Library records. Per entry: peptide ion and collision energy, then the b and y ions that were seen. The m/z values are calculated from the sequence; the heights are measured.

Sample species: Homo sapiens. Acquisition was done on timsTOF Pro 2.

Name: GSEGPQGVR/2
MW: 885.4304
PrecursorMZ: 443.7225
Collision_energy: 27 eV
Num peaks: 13
274.103 2 b3
274.187 2 y2
331.125 2 b4
331.209 19 y3
428.178 1 b5
459.267 22 y4
556.236 2 b6
556.320 47 y5
613.258 2 b7
613.342 100 y6
712.326 1 b8
742.384 30 y7
829.416 1 y8

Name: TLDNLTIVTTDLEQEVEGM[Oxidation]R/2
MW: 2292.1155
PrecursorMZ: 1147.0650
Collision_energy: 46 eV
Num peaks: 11
508.218 24 y4
557.293 84 b5
607.287 91 y5
658.341 65 b6
736.329 57 y6
771.425 57 b7
864.388 25 y7
870.493 100 b8
1072.589 13 b10
1423.637 56 y12
1522.705 38 y13

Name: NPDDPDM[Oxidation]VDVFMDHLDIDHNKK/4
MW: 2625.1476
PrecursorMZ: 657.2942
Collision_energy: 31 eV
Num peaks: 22
377.714 66 y6++
389.251 15 y3
442.157 31 b4
526.310 59 y4
539.210 28 b5
617.812 52 y10++
641.337 22 y5
654.237 100 b6
683.333 35 y11++
754.421 17 y6
756.867 58 y12++
801.272 49 b7
806.401 38 y13++
863.914 50 y14++
869.448 34 y7
900.340 14 b8
913.449 54 y15++
982.532 18 y8
1015.367 34 b9
1044.480 32 y17++
1114.436 33 b10
1119.591 46 y9

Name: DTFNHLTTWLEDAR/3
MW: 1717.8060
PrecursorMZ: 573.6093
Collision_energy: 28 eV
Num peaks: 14
361.183 50 y3
490.226 100 y4
558.759 14 b9++
603.310 87 y5
615.252 59 b5
679.822 52 b11++
728.336 25 b6
751.873 59 y12++
789.389 32 y6
829.384 47 b7
890.437 68 y7
930.432 73 b8
991.484 71 y8
1116.511 13 b9

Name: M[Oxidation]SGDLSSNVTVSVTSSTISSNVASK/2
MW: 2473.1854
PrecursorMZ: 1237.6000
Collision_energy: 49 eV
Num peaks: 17
305.182 67 y3
407.123 38 b4
518.293 77 y5
607.239 71 b6
692.357 68 y7
808.314 78 b8
906.489 55 y9
907.383 100 b9
993.521 28 y10
1080.553 74 y11
1107.499 45 b11
1181.601 13 y12
1194.531 52 b12
1280.669 61 y13
1293.599 57 b13
1367.701 39 y14
1481.679 12 b15

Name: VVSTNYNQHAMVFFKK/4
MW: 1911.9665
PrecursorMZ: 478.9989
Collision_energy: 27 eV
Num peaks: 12
275.208 57 y2
557.767 50 b10++
568.308 100 y9++
569.345 35 y4
664.330 56 b6
706.861 63 y11++
763.882 58 y12++
799.453 29 y6
814.406 67 y13++
857.922 69 y14++
870.491 57 y7
1007.549 9 y8

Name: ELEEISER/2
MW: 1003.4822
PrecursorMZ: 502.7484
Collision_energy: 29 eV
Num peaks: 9
243.134 9 b2
304.162 6 y2
372.177 5 b3
391.194 66 y3
501.219 7 b4
504.278 56 y4
633.320 77 y5
762.363 100 y6
875.447 8 y7

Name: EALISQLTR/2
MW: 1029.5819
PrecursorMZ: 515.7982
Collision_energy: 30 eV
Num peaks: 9
201.087 12 b2
314.171 9 b3
389.251 18 y3
427.255 15 b4
514.287 4 b5
517.309 30 y4
604.341 100 y5
717.425 70 y6
830.509 18 y7

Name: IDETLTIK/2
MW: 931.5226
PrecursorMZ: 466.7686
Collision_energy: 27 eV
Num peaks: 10
229.118 9 b2
358.161 9 b3
361.245 14 y3
459.209 13 b4
572.293 12 b5
575.376 27 y5
673.340 11 b6
704.419 45 y6
786.424 9 b7
819.446 100 y7

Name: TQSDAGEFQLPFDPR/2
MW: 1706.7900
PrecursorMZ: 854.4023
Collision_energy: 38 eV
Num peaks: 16
272.172 52 y2
432.173 17 b4
503.210 31 b5
560.231 43 b6
631.320 100 y5
689.274 36 b7
744.404 37 y6
836.342 18 b8
872.462 36 y7
964.401 19 b9
1019.531 34 y8
1077.485 29 b10
1205.595 6 y10
1276.632 14 y11
1391.659 6 y12
1478.691 14 y13

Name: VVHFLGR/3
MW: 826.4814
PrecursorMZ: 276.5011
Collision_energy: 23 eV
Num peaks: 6
232.140 57 y2
315.180 41 y5++
336.203 16 b3
345.224 65 y3
492.293 100 y4
629.352 36 y5

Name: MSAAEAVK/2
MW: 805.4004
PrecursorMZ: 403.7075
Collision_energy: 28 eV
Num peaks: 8
246.181 72 y2
290.117 100 b3
317.218 45 y3
446.261 54 y4
517.298 68 y5
588.335 47 y6
660.302 20 b7
675.367 87 y7

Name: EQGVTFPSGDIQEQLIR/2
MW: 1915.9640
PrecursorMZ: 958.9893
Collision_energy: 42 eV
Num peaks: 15
258.108 20 b2
315.130 35 b3
414.198 30 b4
515.246 32 b5
529.346 7 y4
658.388 32 y5
662.314 100 b6
759.367 7 b7
786.447 19 y6
899.531 72 y7
1131.532 7 b11
1158.611 7 y10
1255.664 28 y11
1402.733 8 y12
1503.780 33 y13

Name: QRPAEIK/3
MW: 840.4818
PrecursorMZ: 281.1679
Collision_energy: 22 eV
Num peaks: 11
260.197 100 y2
285.167 81 b2
348.195 50 b6++
357.219 54 y6++
382.220 61 b3
389.239 63 y3
453.257 79 b4
460.277 50 y4
557.329 74 y5
582.299 28 b5
695.383 82 b6